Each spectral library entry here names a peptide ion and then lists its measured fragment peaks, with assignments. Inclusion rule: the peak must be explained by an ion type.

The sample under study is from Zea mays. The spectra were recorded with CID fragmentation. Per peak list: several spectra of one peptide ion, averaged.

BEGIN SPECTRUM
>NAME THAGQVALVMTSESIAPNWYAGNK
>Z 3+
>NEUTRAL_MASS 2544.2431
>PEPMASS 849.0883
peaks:
949.441;1000 "y8"
1020.477;625 "y9"
697.831;362 "b14-H2O²⁺"
877.476;290 "b9"
754.374;251 "b15-H2O²⁺"
706.835;243 "b14²⁺"
798.896;214 "b16²⁺"
778.411;207 "b8"
555.285;172 "b11²⁺"
763.377;153 "b15²⁺"
665.324;146 "b7"
552.270;142 "y5"
389.207;131 "y4"
654.820;127 "b13-H2O²⁺ iso1"
654.315;127 "b13-H2O²⁺"
1133.561;126 "y10"
790.388;118 "b16-NH3²⁺"
1220.593;118 "y11"
504.763;103 "b10²⁺"
1008.513;98 "b10"
475.725;98 "y8²⁺ iso1"
511.241;93 "y9²⁺ iso1"
510.747;91 "y9²⁺"
663.316;89 "b13²⁺"
475.225;86 "y8²⁺"
594.291;80 "b6"
1109.560;80 "b11"
590.296;76 "b12-NH3²⁺"
1436.666;49 "y13"
END SPECTRUM
How sure: very high, 99%

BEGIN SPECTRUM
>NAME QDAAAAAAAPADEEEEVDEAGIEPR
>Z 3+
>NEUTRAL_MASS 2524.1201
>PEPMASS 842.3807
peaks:
741.341;1000 "b9"
670.306;702 "b8"
571.310;596 "y5"
886.414;594 "y8"
401.206;403 "y3"
892.881;356 "y16²⁺"
653.278;342 "b8-NH3"
582.241;333 "b7-NH3"
599.272;315 "b7"
642.347;307 "y6"
771.388;305 "y7"
985.481;274 "y9"
511.206;267 "b6-NH3"
528.233;233 "b6"
497.265;196 "y4-NH3"
671.242;196 "int PADEEE"
542.200;186 "int PADEE"
272.167;166 "y2"
928.399;164 "y17²⁺"
514.292;149 "y4"
1114.524;144 "y10"
884.375;124 "y16-NH3²⁺"
413.161;107 "int PADE"
END SPECTRUM
How sure: very high, 99%